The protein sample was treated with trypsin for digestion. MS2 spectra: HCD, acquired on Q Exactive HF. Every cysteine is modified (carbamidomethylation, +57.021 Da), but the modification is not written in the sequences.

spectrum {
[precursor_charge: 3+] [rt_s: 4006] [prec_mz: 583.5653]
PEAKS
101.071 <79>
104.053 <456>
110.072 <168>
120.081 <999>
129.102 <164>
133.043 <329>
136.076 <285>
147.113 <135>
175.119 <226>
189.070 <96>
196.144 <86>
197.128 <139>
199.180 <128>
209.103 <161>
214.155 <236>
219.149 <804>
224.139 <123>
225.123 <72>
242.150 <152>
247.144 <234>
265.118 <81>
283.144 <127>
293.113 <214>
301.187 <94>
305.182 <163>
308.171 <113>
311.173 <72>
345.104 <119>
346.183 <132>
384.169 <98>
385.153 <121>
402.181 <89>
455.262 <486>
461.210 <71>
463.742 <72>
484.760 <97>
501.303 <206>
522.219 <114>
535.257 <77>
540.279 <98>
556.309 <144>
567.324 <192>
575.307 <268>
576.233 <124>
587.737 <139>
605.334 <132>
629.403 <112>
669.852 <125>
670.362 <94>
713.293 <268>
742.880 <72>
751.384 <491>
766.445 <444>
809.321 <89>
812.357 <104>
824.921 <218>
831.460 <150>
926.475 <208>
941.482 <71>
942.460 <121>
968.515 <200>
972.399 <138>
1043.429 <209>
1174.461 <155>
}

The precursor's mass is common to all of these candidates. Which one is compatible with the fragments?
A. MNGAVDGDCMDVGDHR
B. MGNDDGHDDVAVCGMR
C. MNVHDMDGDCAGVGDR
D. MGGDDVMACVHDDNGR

The answer is D. Ion matches (b and y): 2 for A, 3 for B, 2 for C and 13 for D.

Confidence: 99%
Marked peaks: imm. M (104.053), imm. C(cam) (133.043), y6 (713.293), y1 (175.119), y9 (1043.429), imm. H (110.072), y10 (1174.461), y10^2 (587.737), y8 (972.399), y3 (346.183), y5 (576.233), int. DDN (345.104), y9^2 (522.219), y7 (812.357), b2 (189.070), y15^2 (809.321), y4 (461.210)
Apparently also in the isolation window: QLCPLTPGPGK (2+), giving y1 (147.113), b2 (242.150), y3 (301.187), b3 (402.181), y5 (455.262), y6 (556.309), y8 (766.445), y9 (926.475)